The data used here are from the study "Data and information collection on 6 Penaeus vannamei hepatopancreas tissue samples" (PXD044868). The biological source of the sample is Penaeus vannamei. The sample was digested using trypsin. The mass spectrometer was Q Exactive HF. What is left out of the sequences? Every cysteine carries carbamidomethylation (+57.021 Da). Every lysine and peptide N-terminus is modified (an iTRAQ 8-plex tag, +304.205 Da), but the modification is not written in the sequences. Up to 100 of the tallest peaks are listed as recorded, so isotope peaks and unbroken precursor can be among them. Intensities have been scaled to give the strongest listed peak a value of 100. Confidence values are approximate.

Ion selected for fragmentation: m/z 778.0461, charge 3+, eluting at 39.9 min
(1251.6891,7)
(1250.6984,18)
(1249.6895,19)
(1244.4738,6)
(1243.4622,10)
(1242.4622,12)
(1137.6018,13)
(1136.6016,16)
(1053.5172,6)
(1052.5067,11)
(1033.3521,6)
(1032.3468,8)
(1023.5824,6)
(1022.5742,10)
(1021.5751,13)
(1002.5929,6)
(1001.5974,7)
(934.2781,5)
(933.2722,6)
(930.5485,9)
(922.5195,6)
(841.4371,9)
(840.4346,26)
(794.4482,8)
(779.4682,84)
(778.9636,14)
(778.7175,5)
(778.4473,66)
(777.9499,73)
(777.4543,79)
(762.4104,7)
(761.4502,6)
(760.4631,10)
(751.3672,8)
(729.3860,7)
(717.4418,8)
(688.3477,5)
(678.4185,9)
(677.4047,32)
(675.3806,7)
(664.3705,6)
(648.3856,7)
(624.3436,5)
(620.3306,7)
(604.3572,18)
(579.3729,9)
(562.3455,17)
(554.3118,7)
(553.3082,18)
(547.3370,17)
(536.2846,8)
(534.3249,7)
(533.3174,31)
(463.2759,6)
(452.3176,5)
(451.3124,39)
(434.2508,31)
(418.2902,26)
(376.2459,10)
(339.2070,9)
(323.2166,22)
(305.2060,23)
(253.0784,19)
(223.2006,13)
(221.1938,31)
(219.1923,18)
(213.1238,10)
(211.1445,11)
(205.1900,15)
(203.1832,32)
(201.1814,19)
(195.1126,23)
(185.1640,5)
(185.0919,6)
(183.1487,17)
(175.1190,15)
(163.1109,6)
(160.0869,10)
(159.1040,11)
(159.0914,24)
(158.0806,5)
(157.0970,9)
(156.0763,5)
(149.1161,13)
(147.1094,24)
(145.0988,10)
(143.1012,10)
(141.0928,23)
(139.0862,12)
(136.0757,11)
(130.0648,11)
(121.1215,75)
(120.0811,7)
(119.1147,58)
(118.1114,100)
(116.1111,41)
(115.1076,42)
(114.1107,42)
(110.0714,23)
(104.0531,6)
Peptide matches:
1. GTVYDPDWGMNDPEK - 99%
Mods: only the fixed ones | Elemental formula: C89[13C]14H154N24[15N]2O33S | Error: -5.9 ppm | Bonds covered: 6 of 14 | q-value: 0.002 | From protein: alpha-amylase (A0A076LAU6) | Taxon: Penaeus vannamei | Neutral mass: 2331.116 Da | Termini: one end was not made by the enzyme
Fragment assignments: 118.1114 [reporter]; 121.1215 [reporter]; 119.1147 [reporter]; 114.1107 [reporter]; 115.1076 [reporter]; 116.1111 [reporter]; 451.3124 [y1]; 677.4047 [y3]; 840.4346 [b5]; 159.0914 [immonium W]; 562.3455 [b3]; 1052.5067 [b7]; 136.0757 [immonium Y]; 339.2070 [y3^2+]; 841.4371 [b5 iso1]; 104.0531 [immonium M]; 463.2759 [b2]; 1053.5172 [b7 iso1]; 452.3176 [y1 iso1]